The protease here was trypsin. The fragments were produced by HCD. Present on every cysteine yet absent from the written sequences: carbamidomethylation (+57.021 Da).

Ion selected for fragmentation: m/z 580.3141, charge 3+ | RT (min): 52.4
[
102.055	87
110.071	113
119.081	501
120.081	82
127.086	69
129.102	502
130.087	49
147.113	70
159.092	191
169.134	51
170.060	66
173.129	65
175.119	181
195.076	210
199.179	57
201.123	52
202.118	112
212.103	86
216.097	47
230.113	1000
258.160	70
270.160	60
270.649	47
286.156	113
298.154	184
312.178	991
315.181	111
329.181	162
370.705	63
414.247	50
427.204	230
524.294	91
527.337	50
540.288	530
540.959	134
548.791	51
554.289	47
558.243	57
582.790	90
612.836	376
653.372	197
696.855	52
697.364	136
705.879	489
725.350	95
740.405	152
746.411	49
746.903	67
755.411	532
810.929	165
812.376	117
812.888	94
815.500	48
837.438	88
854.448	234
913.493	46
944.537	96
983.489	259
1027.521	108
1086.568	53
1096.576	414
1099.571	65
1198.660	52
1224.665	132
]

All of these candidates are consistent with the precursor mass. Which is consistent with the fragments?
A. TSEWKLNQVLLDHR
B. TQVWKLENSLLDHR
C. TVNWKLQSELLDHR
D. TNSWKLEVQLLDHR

TQVWKLENSLLDHR, labeled B.

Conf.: 99%
What each peak is: 102.055 imm(E); 110.071 imm(H); 159.092 imm(W); 173.129 internal SL-CO; 175.119 y1; 201.123 internal SL; 202.118 a2; 212.103 b2-H2O; 230.113 b2; 258.160 internal VW-CO; 270.649 y4++; 286.156 internal VW; 312.178 y2; 315.181 internal WK; 329.181 b3; 370.705 y6++; 414.247 internal VWK; 427.204 y3; 527.337 internal VWKL; 540.288 y4; 548.791 y9++; 612.836 y10++; 653.372 y5; 697.364 y11-NH3++; 705.879 y11++; 740.405 y6; 746.411 y12-H2O++; 746.903 y12-NH3++; 755.411 y12++; 810.929 y13-NH3++; 854.448 y7; 983.489 y8; 1086.568 b9; 1096.576 y9; 1224.665 y10